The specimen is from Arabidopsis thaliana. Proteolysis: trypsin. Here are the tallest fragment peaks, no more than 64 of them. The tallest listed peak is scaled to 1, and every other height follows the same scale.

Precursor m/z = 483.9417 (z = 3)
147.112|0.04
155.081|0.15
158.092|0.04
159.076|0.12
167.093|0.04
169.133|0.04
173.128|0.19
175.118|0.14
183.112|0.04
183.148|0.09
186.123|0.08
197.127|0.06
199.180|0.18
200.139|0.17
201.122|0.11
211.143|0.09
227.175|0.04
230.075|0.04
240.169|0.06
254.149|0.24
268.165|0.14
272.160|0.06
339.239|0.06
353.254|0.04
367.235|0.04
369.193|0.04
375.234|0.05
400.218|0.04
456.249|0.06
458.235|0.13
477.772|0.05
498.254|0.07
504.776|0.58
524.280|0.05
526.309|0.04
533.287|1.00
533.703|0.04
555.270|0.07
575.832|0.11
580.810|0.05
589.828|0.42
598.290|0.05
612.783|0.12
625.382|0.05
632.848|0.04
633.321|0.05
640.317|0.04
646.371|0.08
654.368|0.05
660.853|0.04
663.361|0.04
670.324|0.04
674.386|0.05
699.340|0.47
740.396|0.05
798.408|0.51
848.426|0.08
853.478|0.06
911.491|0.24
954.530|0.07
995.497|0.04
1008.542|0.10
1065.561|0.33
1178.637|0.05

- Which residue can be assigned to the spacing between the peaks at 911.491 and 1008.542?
  A gap of 97.051 fits proline (P), residue mass 97.053.

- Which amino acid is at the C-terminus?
  Glycine, written G.

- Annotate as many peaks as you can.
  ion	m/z
y11^2+	533.287
y10^2+	504.776
y8	798.408
y7	699.340
y12^2+	589.828
y11	1065.561
b3-18	254.149
y9	911.491
int(SI-28)	173.128
int(II-28)	199.180
int(AK)	200.139
int(GP)	155.081
int(IGP)	268.165
b2	159.076
int(SI)	201.122
y10	1008.542
int(PL-28)	183.148
int(PL)	211.143
int(KG)	186.123
y13^2+	646.371
b3	272.160
y9^2+	456.249
y6	598.290
y11-18^2+	524.280
b4-18	367.235
int(SI-18)	183.112
int(II)	227.175

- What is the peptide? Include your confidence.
  #1 ASIIGPLVTEHAKGG: 0.99

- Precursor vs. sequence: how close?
  Error in ppm: +3.1 (calculated m/z 483.9402).

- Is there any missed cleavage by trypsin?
  The enzyme failed to cut after K13, giving a count of 1.

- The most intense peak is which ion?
  The signal at m/z 533.287 corresponds to y11^2+, namely the last 11 residues (GPLVTEHAKGG), charge 2+.

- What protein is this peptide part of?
  DEAD-box ATP-dependent RNA helicase 53, mitochondrial (RH53, Q9LUW5), residues 336 to 350 (other genes whose proteins hold it: 2).